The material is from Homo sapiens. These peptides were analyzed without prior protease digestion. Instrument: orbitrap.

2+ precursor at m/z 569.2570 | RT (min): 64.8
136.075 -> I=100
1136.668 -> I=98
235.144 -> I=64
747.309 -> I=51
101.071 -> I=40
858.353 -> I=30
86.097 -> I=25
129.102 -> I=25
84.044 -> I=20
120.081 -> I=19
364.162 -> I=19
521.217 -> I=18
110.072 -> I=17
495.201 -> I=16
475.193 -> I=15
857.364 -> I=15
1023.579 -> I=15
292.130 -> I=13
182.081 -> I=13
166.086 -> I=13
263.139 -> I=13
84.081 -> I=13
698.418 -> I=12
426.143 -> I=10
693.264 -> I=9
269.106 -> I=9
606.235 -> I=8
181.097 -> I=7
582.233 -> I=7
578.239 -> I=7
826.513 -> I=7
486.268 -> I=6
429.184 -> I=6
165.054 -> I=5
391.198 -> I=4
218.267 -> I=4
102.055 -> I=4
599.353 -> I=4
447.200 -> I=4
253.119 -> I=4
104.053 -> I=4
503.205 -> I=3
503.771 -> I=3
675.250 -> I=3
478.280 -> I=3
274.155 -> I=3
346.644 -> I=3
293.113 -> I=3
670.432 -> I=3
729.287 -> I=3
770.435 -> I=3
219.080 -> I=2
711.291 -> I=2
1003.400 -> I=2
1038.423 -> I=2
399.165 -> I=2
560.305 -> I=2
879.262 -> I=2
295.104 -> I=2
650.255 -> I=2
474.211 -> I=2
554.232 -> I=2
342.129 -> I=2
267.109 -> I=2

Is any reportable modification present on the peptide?
No reportable modification.

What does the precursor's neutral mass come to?
Result 1136.499 Da; calc: (m/z − 1.00728) × 2.

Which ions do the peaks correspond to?
y1 (166.086) | y2 (253.119) | y4 (521.217) | y5 (650.255) | y6 (747.309) | y8 (1038.423) | b2 (263.139) | b3 (391.198) | y4-H2O (503.205) | y7-H2O (857.364) | y7-NH3 (858.353) | y7-H2O++ (429.184) | a2 (235.144) | MS internal (219.080) | EH internal (267.109) | HM internal (269.106) | YQ internal (292.130) | PEH internal (364.162) | PEHM internal (495.201) | PEHMS internal (582.233) | immonium E-H2O (84.044) | immonium Q (101.071) | immonium E (102.055) | immonium M (104.053) | immonium H (110.072) | immonium F (120.081) | immonium Y (136.075)

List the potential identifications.
VYQPEHMSF
Probability correct: 99%

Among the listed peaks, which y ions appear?
y1, y2, y4, y5, y6 and y8.

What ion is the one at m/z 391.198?
The identity of the m/z 391.198 peak is b3: the first 3 residues (VYQ), charge 1+.

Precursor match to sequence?
+3.0 ppm, based on a calculated m/z of 569.2553.

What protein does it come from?
Mitochondrial peptide methionine sulfoxide reductase (MSRA, Q9UJ68), residues 122 to 130.